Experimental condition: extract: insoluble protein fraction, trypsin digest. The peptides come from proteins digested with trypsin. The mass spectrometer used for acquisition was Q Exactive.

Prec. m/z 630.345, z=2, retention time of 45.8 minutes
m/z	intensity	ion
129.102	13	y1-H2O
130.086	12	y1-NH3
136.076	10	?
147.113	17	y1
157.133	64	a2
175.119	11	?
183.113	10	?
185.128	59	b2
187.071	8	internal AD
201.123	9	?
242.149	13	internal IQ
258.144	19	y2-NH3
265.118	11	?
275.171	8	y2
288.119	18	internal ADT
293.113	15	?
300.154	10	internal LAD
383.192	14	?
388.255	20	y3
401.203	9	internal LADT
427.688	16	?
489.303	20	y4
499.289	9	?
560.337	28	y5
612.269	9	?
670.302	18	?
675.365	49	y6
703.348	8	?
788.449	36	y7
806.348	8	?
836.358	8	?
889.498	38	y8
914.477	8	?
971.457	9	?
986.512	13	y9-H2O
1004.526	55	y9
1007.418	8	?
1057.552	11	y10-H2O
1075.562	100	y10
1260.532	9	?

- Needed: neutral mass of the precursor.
  1258.675 Da, from (m/z − 1.00728) × 2.

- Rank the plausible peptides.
  ALADTLDATIQK
Confidence: near certain, 99%

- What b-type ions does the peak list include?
  b2.

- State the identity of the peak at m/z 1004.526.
  m/z 1004.526 is due to y9, that is, the last 9 residues (DTLDATIQK), charge 1+.

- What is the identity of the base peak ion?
  The annotation at m/z 1075.562 is y10, which stands for the last 10 residues (ADTLDATIQK), charge 1+.

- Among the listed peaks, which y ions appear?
  y1, y2, y3, y4, y5, y6, y7, y8, y9 and y10.